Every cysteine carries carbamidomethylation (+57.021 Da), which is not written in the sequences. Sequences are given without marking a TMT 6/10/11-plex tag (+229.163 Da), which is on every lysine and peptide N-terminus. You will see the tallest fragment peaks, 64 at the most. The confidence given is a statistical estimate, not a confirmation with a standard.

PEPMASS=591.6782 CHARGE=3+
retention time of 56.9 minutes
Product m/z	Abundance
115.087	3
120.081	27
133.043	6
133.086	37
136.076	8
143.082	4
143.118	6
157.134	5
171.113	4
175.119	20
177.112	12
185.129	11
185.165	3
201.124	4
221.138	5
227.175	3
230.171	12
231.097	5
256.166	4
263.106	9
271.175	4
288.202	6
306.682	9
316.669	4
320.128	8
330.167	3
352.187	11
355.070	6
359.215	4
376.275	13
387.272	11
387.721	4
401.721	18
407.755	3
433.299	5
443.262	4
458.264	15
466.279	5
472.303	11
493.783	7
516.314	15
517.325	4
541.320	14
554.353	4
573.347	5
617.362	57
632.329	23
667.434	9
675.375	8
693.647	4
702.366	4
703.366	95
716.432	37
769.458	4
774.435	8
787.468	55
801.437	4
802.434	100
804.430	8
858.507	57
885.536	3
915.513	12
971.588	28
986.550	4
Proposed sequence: EICAVLAAVTEVIR
Certainty: 0.99
PTMs: only the fixed ones
Elemental formula: C75[13C]4H138N19[15N]O23S
Calculated monoisotopic mass: 1772.0069 Da
Bonds covered: 13 of 13
Protein: Ribosomal RNA processing 12 (Rrp12, M0R3M8)
Location: 123-136
Measured neutral mass: 1772.013 Da
Order taken from the database: none
Annotated peaks:
- int. AA-CO, 115.087
- immonium C(cam), 133.043
- int. AA, 143.082
- int. AV-CO, 143.118
- int. LA-CO, 157.134
- int. AV, 171.113
- y1, 175.119
- int. LA, 185.129
- int. VT, 201.124
- whole tag, 230.171
- int. TE, 231.097
- int. LAA, 256.166
- y2-NH3, 271.175
- y2, 288.202
- int. VTE, 330.167
- b1, 359.215
- y3, 387.272
- b2, 472.303
- y4, 516.314
- y5, 617.362
- b3, 632.329
- a4, 675.375
- b4, 703.366
- y6, 716.432
- y7-H2O, 769.458
- a5, 774.435
- y7, 787.468
- b5, 802.434
- y8, 858.507
- b6, 915.513
- y9, 971.588
- b7, 986.550

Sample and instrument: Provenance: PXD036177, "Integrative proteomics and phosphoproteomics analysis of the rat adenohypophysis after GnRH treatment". The sample material stems from Rattus norvegicus. Conditions of this sample: material: adenohypophysis; multiplexed conditions: negative control and GnRH (gonadorelin) treated. The enzyme used for digestion was trypsin. Instrument used: Q Exactive HF. Fragmentation used: HCD.